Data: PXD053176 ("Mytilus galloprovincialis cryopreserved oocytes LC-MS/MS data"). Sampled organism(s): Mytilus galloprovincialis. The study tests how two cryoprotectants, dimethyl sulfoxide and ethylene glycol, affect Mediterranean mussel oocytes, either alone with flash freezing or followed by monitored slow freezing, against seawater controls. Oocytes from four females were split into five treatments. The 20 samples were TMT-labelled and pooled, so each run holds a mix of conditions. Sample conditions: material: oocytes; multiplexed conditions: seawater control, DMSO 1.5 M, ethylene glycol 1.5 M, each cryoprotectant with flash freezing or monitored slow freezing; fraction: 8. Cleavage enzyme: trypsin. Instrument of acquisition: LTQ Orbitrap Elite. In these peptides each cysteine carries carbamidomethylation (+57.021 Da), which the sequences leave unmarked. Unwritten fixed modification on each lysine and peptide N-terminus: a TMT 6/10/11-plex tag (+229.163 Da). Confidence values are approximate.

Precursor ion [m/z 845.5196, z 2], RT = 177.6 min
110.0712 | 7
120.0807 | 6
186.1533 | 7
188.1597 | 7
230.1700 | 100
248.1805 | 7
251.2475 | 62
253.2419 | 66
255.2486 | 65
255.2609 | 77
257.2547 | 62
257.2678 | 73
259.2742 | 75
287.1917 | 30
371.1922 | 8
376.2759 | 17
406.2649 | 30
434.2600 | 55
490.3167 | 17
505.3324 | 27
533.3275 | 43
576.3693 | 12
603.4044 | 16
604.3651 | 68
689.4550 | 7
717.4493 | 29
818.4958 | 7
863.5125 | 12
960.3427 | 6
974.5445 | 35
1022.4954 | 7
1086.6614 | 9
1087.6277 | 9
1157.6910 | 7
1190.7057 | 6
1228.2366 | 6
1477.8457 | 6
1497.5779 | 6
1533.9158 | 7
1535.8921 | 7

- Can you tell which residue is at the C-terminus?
  Lysine (K).

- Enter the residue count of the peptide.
  Its length is 11 residues.

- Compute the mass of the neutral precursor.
  1689.025 Da, i.e. (m/z − 1.00728) × 2.

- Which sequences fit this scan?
  GFVALEQLLNK (prob. 99%)

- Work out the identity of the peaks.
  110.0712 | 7 [unknown]
120.0807 | 6 [imm F]
186.1533 | 7 [unknown]
188.1597 | 7 [unknown]
230.1700 | 100 [whole tag]
248.1805 | 7 [unknown]
251.2475 | 62 [unknown]
253.2419 | 66 [unknown]
255.2486 | 65 [unknown]
255.2609 | 77 [unknown]
257.2547 | 62 [unknown]
257.2678 | 73 [unknown]
259.2742 | 75 [unknown]
287.1917 | 30 [b1]
371.1922 | 8 [internal LEQ]
376.2759 | 17 [y1]
406.2649 | 30 [a2]
434.2600 | 55 [b2]
490.3167 | 17 [y2]
505.3324 | 27 [a3]
533.3275 | 43 [b3]
576.3693 | 12 [a4]
603.4044 | 16 [y3]
604.3651 | 68 [b4]
689.4550 | 7 [a5]
717.4493 | 29 [b5]
818.4958 | 7 [unknown]
863.5125 | 12 [unknown]
960.3427 | 6 [unknown]
974.5445 | 35 [b7]
1022.4954 | 7 [unknown]
1086.6614 | 9 [y7]
1087.6277 | 9 [b8]
1157.6910 | 7 [y8]
1190.7057 | 6 [unknown]
1228.2366 | 6 [unknown]
1477.8457 | 6 [unknown]
1497.5779 | 6 [unknown]
1533.9158 | 7 [unknown]
1535.8921 | 7 [unknown]

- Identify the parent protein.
  Maleylacetoacetate isomerase (MGAL_10B032754, A0A8B6HT34), residues 155 to 165; the same sequence is also encoded elsewhere (other genes: 2).